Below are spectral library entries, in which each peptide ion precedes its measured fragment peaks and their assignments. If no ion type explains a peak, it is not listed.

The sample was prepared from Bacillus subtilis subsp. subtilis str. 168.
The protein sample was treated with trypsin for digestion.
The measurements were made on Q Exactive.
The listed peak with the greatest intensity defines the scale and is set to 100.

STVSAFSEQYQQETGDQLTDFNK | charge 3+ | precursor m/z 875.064
```
m/z=101.072, y=55, annotation=immonium Q
m/z=120.081, y=52, annotation=immonium F
m/z=129.103, y=56, annotation=y1-H2O
m/z=136.076, y=89, annotation=immonium Y
m/z=147.113, y=31, annotation=y1
m/z=161.092, y=23, annotation=a2
m/z=171.077, y=40, annotation=b2-H2O
m/z=189.088, y=60, annotation=b2
m/z=235.108, y=16, annotation=internal-FS
m/z=244.093, y=22, annotation=internal-DQ
m/z=244.130, y=21, annotation=y2-NH3
m/z=261.156, y=51, annotation=y2
m/z=270.145, y=66, annotation=b3-H2O
m/z=292.128, y=30, annotation=internal-QY
m/z=357.178, y=23, annotation=b4-H2O
m/z=375.189, y=17, annotation=b4
m/z=408.224, y=47, annotation=y3
m/z=420.189, y=16, annotation=internal-QYQ
m/z=428.212, y=39, annotation=b5-H2O
m/z=523.253, y=44, annotation=y4
m/z=593.285, y=17, annotation=b6
m/z=624.298, y=83, annotation=y5
m/z=737.379, y=32, annotation=y6
m/z=865.442, y=17, annotation=y7
m/z=1037.496, y=70, annotation=y9
m/z=1138.538, y=100, annotation=y10
```
Confidence: 99%

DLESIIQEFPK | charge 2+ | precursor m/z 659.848
```
m/z=102.055, y=4, annotation=immonium E
m/z=120.081, y=40, annotation=immonium F
m/z=129.103, y=18, annotation=y1-H2O
m/z=130.087, y=9, annotation=y1-NH3
m/z=147.113, y=20, annotation=y1
m/z=201.124, y=100, annotation=a2
m/z=226.155, y=5, annotation=y2-H2O
m/z=229.118, y=29, annotation=b2
m/z=242.151, y=7, annotation=internal-IQ
m/z=244.166, y=19, annotation=y2
m/z=371.193, y=7, annotation=internal-IQE
m/z=427.180, y=9, annotation=b4-H2O
m/z=761.419, y=20, annotation=y6
m/z=961.539, y=8, annotation=y8
m/z=1090.579, y=4, annotation=y9
```
Confidence: 99%